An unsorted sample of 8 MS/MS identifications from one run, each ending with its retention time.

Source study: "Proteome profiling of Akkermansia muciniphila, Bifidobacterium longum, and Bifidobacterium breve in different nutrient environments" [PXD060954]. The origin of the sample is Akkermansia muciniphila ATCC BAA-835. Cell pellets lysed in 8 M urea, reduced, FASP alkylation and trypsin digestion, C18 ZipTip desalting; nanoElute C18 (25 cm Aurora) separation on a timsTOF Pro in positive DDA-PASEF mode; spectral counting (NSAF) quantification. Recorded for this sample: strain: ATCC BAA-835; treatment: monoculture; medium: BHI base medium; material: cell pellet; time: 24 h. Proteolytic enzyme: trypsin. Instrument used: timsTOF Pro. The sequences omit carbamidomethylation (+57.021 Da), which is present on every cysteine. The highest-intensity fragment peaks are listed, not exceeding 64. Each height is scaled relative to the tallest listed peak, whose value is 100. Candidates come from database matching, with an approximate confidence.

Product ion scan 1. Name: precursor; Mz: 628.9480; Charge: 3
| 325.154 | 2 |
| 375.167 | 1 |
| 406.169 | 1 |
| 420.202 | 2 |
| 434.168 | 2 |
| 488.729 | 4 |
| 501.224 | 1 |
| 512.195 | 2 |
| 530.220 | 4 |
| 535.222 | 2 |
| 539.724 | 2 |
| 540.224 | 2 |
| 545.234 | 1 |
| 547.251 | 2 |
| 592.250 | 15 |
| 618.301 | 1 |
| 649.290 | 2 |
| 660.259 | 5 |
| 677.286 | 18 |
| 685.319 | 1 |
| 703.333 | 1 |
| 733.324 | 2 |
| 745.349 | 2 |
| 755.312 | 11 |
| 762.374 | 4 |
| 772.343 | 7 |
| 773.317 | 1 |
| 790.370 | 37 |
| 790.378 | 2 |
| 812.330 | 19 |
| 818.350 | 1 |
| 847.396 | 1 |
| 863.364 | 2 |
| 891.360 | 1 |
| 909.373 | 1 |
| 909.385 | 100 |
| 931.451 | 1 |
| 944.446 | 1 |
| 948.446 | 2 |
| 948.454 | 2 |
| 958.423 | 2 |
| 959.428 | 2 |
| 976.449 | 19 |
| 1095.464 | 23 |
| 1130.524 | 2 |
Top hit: DKDGNFIWPGYGDNMR, probability 99%
Fragment assignments:
420.202  y(3)
592.250  y(5)
755.312  y(6)
812.330  y(7)
909.385  y(8)
1095.464  y(9)
530.220  b(5)
677.286  b(6)
790.370  b(7)
976.449  b(8)
488.729  b(8) 2+
1130.524  b(10)
733.324  b(13) 2+
539.724  y(9)-NH3 2+
660.259  b(6)-NH3
959.428  b(8)-NH3
649.290  a(6)
762.374  a(7)
948.454  a(8)
375.167  internal PGYG
434.168  internal DGNF
540.224  y(9)-NH3 2+ M+1
Recorded at 18.5 min

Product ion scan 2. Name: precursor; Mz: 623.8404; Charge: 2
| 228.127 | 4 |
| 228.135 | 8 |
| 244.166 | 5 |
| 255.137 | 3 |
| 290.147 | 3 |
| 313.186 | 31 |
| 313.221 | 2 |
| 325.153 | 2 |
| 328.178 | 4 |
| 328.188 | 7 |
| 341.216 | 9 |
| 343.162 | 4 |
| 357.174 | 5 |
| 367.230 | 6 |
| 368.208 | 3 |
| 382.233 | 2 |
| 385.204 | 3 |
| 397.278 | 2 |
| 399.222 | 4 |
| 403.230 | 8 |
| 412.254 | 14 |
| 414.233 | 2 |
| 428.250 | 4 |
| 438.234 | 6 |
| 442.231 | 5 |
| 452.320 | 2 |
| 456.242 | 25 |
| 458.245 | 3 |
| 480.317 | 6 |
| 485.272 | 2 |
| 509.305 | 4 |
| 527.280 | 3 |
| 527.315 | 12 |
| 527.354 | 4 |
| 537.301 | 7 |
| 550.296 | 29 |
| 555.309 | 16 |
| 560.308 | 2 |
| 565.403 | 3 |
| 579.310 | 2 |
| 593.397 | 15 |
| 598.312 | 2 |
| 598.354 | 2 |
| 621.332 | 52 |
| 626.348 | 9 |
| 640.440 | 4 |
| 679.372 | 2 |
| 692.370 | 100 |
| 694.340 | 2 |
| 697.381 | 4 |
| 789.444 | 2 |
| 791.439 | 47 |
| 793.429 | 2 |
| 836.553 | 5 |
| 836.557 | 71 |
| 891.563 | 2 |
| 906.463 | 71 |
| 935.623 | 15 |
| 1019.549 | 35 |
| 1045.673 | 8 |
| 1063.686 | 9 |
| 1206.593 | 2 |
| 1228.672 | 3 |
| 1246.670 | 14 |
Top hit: AGVLDVAAFLDR, probability 99%
Fragment assignments:
290.147  y(2)
403.230  y(3)
550.296  y(4)
621.332  y(5)
692.370  y(6)
791.439  y(7)
906.463  y(8)
1019.549  y(9)
228.135  b(3)
341.216  b(4)
456.242  b(5)
555.309  b(6)
626.348  b(7)
697.381  b(8)
579.310  y(11)-H2O 2+
438.234  b(5)-H2O
537.301  b(6)-H2O
679.372  b(8)-H2O
313.221  a(4)
428.250  a(5)
527.315  a(6)
598.354  a(7)
1246.670  p
328.188  internal VLD
357.174  internal DVAA
385.204  internal GVLD
399.222  internal LDVA
Likely also present: ALQVPVLGIIPK/2 at m/z 624.40, with y(2) 244.166, b(3) 313.186, b(4) 412.254, b(5) 509.305, y(5) 527.354, y(6) 640.440, y(8) 836.557, b(9) 891.563, y(9) 935.623, y(10) 1063.686
Recorded at 24.5 min

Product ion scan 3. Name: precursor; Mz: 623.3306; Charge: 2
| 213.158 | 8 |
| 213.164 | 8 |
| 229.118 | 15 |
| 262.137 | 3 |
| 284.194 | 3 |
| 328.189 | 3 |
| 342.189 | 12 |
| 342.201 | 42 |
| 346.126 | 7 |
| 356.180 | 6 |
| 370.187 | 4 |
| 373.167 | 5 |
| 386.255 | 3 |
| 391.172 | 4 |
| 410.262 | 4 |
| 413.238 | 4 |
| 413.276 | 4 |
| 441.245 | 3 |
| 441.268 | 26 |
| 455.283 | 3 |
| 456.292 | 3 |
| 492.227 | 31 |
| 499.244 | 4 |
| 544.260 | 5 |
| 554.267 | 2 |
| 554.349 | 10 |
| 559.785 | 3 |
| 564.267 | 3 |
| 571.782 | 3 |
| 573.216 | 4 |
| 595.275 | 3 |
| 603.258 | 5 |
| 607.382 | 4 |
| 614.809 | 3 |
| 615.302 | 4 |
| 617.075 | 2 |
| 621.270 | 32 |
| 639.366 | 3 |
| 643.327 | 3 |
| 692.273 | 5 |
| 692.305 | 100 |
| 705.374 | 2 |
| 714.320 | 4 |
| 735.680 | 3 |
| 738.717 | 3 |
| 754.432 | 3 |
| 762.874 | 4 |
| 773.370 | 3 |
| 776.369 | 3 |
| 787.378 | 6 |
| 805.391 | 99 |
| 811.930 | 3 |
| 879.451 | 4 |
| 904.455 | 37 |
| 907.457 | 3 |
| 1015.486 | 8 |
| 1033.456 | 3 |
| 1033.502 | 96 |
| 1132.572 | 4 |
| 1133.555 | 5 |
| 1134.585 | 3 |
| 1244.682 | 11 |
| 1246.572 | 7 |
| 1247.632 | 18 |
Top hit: LVEVLAETEDK, probability 99%
Fragment assignments:
262.137  y(2)
492.227  y(4)
621.270  y(5)
692.305  y(6)
805.391  y(7)
904.455  y(8)
1033.502  y(9)
1132.572  y(10)
213.158  b(2)
342.201  b(3)
441.268  b(4)
554.349  b(5)
754.432  b(7)
373.167  y(3)-H2O
603.258  y(5)-H2O
787.378  y(7)-H2O
1015.486  y(9)-H2O
607.382  b(6)-H2O
413.276  a(4)
614.809  p-NH3 2+
229.118  internal VE
284.194  internal VLA
413.238  internal EVLA
Recorded at 15.3 min

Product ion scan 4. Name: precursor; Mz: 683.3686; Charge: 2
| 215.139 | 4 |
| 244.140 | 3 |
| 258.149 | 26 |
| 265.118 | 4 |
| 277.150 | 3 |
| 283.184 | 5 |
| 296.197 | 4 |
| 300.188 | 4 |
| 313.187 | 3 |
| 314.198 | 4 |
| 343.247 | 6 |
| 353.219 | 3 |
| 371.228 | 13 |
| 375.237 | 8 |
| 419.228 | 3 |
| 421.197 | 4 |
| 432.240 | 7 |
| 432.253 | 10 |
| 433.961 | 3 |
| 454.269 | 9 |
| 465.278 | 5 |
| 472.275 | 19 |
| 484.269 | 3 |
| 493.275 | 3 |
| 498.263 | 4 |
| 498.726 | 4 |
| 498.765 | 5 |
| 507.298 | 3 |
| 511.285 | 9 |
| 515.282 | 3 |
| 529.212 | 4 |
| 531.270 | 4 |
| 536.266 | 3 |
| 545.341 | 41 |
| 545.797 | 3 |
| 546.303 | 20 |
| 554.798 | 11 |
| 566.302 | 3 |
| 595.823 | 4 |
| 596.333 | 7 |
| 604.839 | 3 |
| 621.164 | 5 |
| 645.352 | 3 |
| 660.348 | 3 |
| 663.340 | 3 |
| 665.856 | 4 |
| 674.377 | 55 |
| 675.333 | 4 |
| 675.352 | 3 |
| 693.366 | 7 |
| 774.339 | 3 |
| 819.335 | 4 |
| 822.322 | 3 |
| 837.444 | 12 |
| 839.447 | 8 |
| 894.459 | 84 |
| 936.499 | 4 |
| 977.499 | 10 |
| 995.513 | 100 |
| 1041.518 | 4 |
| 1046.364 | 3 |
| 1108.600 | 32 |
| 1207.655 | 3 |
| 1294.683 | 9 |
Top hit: SAVLTGYELGLSR, probability 99%
Fragment assignments:
375.237  y(3)
432.253  y(4)
545.341  y(5)
674.377  y(6)
837.444  y(7)
419.228  y(7) 2+
894.459  y(8)
995.513  y(9)
498.263  y(9) 2+
1108.600  y(10)
554.798  y(10) 2+
1207.655  y(11)
258.149  b(3)
371.228  b(4)
472.275  b(5)
244.140  y(2)-H2O
977.499  y(9)-H2O
545.797  y(10)-H2O 2+
595.823  y(11)-NH3 2+
353.219  b(4)-H2O
454.269  b(5)-H2O
511.285  b(6)-H2O
215.139  internal LT
Recorded at 18.4 min

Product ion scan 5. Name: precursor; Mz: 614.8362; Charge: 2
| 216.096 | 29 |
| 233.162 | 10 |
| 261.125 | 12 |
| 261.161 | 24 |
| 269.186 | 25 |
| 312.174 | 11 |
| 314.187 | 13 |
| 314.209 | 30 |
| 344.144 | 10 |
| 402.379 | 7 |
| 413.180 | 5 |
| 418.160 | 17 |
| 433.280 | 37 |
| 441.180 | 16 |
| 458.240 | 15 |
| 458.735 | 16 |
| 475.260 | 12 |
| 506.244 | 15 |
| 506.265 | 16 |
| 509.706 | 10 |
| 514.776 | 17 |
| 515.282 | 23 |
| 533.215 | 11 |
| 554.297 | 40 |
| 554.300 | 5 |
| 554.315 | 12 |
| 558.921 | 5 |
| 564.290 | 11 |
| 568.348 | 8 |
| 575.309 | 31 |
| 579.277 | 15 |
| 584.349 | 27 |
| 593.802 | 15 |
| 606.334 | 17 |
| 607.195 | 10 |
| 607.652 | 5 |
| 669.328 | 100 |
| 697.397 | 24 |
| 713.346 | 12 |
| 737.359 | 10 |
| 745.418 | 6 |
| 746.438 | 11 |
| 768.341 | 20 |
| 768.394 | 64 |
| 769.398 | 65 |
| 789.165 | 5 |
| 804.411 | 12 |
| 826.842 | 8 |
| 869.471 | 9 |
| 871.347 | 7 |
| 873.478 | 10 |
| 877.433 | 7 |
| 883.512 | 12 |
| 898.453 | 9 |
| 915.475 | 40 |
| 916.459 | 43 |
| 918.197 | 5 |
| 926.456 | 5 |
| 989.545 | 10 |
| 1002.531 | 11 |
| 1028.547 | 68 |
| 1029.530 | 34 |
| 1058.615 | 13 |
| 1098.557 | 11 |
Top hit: TVLFVDELHR, probability 99%
Fragment assignments:
312.174  y(2)
554.300  y(4)
669.328  y(5)
768.394  y(6)
915.475  y(7)
458.240  y(7) 2+
1028.547  y(8)
514.776  y(8) 2+
314.209  b(3)
804.411  b(7)
506.265  y(8)-NH3 2+
344.144  internal VDE
Recorded at 17.5 min

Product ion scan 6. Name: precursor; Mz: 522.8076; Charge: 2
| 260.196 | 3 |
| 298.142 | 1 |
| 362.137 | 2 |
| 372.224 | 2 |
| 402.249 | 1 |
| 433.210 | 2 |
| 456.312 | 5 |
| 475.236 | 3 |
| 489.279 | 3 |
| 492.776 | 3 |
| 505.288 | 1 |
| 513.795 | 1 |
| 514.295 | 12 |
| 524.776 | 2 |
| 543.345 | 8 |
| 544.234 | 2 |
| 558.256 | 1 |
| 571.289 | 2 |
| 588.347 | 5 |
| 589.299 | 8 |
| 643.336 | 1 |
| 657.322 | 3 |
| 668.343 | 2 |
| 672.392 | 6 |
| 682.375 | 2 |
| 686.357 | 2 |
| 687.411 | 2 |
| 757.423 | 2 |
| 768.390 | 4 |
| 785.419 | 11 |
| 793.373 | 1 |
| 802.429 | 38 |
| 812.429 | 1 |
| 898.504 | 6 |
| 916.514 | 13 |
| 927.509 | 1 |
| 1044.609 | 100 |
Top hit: KLMESPVLK, probability 99%
Fragment assignments:
260.196  y(2)
456.312  y(4)
543.345  y(5)
672.392  y(6)
916.514  y(8)
589.299  b(5)
686.357  b(6)
785.419  b(7)
898.504  b(8)
571.289  b(5)-H2O
668.343  b(6)-H2O
768.390  b(7)-NH3
757.423  a(7)
514.295  p-NH3 2+
1044.609  p
Recorded at 12.6 min

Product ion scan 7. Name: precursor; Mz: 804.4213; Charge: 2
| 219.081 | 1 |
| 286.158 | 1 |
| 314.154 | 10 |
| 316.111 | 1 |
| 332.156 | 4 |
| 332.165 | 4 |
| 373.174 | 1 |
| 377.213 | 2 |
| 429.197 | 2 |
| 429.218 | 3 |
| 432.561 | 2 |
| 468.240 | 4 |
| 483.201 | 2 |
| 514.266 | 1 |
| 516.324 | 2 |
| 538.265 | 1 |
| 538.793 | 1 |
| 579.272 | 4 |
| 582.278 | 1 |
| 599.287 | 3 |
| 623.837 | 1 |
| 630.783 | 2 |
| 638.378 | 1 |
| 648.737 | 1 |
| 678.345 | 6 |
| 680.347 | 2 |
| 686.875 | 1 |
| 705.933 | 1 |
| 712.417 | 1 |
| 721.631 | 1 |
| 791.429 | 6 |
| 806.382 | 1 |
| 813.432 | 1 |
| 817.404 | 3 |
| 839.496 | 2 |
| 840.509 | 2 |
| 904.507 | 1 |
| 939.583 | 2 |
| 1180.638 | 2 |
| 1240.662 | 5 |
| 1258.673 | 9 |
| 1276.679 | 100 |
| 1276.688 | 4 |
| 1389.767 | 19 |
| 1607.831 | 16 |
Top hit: MSIPSTSLLVDSMVK, probability 99%
Fragment assignments:
579.272  y(5)
678.345  y(6)
791.429  y(7)
904.507  y(8)
1276.679  y(12)
1389.767  y(13)
219.081  b(2)
332.165  b(3)
429.218  b(4)
817.404  b(8)
1258.673  y(12)-H2O
686.875  y(13)-NH3 2+
314.154  b(3)-H2O
599.287  b(6)-H2O
1607.831  p
373.174  internal PSTS
Recorded at 23.3 min

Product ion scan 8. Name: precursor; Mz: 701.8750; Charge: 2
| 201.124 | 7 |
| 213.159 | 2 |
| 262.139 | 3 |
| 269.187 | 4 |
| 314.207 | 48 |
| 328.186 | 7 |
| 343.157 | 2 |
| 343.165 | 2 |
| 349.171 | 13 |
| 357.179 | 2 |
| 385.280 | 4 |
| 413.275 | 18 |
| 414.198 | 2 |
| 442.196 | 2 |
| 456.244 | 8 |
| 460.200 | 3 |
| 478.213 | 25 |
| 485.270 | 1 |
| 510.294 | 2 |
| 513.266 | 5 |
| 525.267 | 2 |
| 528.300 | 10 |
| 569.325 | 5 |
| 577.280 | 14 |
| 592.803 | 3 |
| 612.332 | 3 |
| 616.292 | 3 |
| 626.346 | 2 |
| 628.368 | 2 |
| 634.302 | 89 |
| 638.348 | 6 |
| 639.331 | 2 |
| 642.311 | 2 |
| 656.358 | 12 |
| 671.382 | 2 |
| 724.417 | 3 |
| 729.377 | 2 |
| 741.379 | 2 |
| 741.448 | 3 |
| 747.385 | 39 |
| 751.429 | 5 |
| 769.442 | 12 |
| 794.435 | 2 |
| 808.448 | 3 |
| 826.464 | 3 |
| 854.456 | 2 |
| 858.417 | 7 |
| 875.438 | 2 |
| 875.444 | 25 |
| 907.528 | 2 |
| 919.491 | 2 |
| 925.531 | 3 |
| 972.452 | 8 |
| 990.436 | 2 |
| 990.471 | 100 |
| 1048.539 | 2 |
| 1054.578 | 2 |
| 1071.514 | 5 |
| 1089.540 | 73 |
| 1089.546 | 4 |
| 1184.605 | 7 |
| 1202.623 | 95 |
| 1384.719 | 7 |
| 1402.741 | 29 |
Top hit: SIIVDQLGVESDK, probability 99%
Fragment assignments:
262.139  y(2)
349.171  y(3)
478.213  y(4)
577.280  y(5)
634.302  y(6)
747.385  y(7)
875.444  y(8)
990.471  y(9)
1089.540  y(10)
1202.623  y(11)
201.124  b(2)
314.207  b(3)
413.275  b(4)
528.300  b(5)
656.358  b(6)
769.442  b(7)
826.464  b(8)
925.531  b(9)
1054.578  b(10)
460.200  y(4)-H2O
616.292  y(6)-H2O
729.377  y(7)-H2O
858.417  y(8)-NH3
972.452  y(9)-H2O
1184.605  y(11)-H2O
592.803  y(11)-H2O 2+
510.294  b(5)-H2O
638.348  b(6)-H2O
639.331  b(6)-NH3
751.429  b(7)-H2O
808.448  b(8)-H2O
907.528  b(9)-H2O
385.280  a(4)
628.368  a(6)
741.448  a(7)
1402.741  p
213.159  internal IV
328.186  internal IVD
357.179  internal DQL
414.198  internal DQLG
456.244  internal IVDQ
Recorded at 17.0 min